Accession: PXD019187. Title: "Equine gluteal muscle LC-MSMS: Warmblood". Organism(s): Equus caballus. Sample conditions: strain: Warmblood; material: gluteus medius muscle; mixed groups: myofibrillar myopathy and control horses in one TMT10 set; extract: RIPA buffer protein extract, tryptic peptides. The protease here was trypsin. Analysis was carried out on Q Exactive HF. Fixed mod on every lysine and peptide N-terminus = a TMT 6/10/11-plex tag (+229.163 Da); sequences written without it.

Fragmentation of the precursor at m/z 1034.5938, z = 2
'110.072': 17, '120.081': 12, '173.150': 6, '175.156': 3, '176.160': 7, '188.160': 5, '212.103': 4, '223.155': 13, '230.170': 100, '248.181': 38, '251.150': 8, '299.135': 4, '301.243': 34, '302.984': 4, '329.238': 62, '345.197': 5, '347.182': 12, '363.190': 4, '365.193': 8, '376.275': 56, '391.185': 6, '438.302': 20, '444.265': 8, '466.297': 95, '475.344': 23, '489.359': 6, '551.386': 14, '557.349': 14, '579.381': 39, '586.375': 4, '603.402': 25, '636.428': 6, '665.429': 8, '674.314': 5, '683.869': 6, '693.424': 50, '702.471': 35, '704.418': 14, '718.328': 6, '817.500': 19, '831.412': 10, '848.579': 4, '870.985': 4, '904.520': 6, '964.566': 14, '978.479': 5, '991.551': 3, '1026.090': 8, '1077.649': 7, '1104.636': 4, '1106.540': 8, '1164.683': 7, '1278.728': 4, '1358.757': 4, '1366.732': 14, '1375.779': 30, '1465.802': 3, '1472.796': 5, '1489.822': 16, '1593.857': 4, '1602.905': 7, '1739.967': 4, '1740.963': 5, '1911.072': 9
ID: VHINPNSLFDVQVK
Probability correct: 0.99
Other possibilities: -
Precursor error: -7.3 ppm
Cleavages seen: 13 of 13
Identified fragments: 376.28 y1 | 475.34 y2 | 603.40 y3 | 702.47 y4 | 817.50 y5 | 964.57 y6 | 1077.65 y7 | 1164.68 y8 | 1278.73 y9 | 1375.78 y10 | 1489.82 y11 | 1602.91 y12 | 1739.97 y13 | 329.24 b1 | 466.30 b2 | 579.38 b3 | 693.42 b4 | 904.52 b6 | 991.55 b7 | 1104.64 b8 | 1366.73 b10 | 683.87 b10^2+ | 1465.80 b11 | 1593.86 b12 | 586.38 y3-NH3 | 1358.76 y10-NH3 | 1472.80 y11-NH3 | 301.24 a1 | 438.30 a2 | 551.39 a3 | 665.43 a4 | 1026.09 p-NH3^2+ | 212.10 internal-NP | 223.16 internal-HI-CO | 251.15 internal-HI | 299.14 internal-PNS | 365.19 internal-HIN | 674.31 internal-PNSLFD | 110.07 immonium H | 120.08 immonium F | 230.17 cleaved tag | 1740.96 y13 M+1